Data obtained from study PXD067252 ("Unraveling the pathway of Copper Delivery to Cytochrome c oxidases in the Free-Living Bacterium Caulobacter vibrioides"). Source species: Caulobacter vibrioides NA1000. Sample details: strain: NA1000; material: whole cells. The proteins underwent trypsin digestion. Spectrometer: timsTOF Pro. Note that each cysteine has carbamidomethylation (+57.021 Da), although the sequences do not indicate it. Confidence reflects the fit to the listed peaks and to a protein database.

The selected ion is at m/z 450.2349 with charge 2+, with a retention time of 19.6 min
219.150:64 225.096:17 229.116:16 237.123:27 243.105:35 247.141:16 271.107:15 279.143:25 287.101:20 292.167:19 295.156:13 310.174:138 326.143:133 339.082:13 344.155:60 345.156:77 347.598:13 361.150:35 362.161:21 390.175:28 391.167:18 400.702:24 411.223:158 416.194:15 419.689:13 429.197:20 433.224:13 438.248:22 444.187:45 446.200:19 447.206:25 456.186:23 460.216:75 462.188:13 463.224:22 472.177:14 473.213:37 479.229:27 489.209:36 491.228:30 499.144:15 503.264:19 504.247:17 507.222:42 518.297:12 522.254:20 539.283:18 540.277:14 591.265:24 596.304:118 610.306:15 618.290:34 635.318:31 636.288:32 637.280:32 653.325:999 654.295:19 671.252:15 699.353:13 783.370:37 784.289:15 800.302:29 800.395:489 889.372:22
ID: VFGGQTYK [99%]
Mods: none
Elemental formula: C42H62N10O12
Mass error: +0.4 ppm
Matched intensity: 63%
Cleavages seen: 6 of 7
Source protein: Tas protein (CCNA_03777, A0A0H3CEA3)
Protein positions: 145-152
Neutral mass: 898.455 Da
Interpreted peaks:
219.150 64 a2
225.096 17 ?
229.116 16 ?
237.123 27 ?
243.105 35 ?
247.141 16 b2
271.107 15 ?
279.143 25 ?
287.101 20 ?
292.167 19 y2-H2O
295.156 13 ?
310.174 138 y2
326.143 133 ?
339.082 13 ?
344.155 60 internal-GGQT
345.156 77 ?
347.598 13 ?
361.150 35 ?
362.161 21 ?
390.175 28 internal-FGGQ
391.167 18 ?
400.702 24 y7++
411.223 158 y3
416.194 15 ?
419.689 13 ?
429.197 20 ?
433.224 13 ?
438.248 22 ?
444.187 45 ?
446.200 19 ?
447.206 25 ?
456.186 23 ?
460.216 75 ?
462.188 13 ?
463.224 22 ?
472.177 14 ?
473.213 37 ?
479.229 27 ?
489.209 36 ?
491.228 30 ?
499.144 15 ?
503.264 19 ?
504.247 17 ?
507.222 42 ?
518.297 12 ?
522.254 20 y4-NH3
539.283 18 y4
540.277 14 ?
591.265 24 ?
596.304 118 y5
610.306 15 ?
618.290 34 ?
635.318 31 y6-H2O
636.288 32 ?
637.280 32 ?
653.325 999 y6
654.295 19 ?
671.252 15 ?
699.353 13 ?
783.370 37 y7-NH3
784.289 15 ?
800.302 29 ?
800.395 489 y7
889.372 22 ?